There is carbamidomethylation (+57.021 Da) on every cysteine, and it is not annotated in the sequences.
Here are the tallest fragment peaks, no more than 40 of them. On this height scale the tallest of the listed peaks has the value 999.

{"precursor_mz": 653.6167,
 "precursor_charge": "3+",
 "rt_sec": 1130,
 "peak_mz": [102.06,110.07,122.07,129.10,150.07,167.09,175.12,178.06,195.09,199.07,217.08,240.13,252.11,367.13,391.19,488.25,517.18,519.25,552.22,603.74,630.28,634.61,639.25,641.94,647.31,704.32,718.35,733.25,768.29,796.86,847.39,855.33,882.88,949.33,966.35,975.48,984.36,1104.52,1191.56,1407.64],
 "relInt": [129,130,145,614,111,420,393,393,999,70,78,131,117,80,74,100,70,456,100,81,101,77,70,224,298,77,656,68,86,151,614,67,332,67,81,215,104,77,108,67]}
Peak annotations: y1 = 175.12, y3 = 391.19, y5 = 519.25, y6 = 647.31, y7 = 718.35, y8 = 847.39, y9 = 975.48, y9++ = 488.25, y10 = 1104.52, y11 = 1191.56, y13 = 1407.64, y13++ = 704.32, y15++ = 796.86, y17++ = 882.88, y18+++ = 634.61, b2 = 195.09, b3 = 252.11, b4 = 367.13, b6 = 552.22, b7 = 639.25, b8 = 768.29, b9 = 855.33, b10 = 984.36, y6-NH3 = 630.28, b10-H2O = 966.35, a2 = 167.09, int(SE-H2O) = 199.07, int(SE) = 217.08, immonium E = 102.06, immonium H = 110.07
Interpretation: GHGDGQSESEKEAQGATDR
Confidence in the match: 0.99
Chemical formula: C75H119N27O35; Monoisotopic mass: 1957.8362 Da; Matched intensity: 77%; Bond coverage: 15 of 18; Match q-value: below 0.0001; Measured neutral mass: 1957.828 Da

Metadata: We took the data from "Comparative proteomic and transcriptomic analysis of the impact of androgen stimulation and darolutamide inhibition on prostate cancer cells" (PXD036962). The sample comes from Homo sapiens. Recorded for this sample: strain: VCaP; material: prostate cancer cell line. Proteins were cut into peptides with trypsin. The fragmentation method was HCD, and the measurements were made on Q Exactive Plus.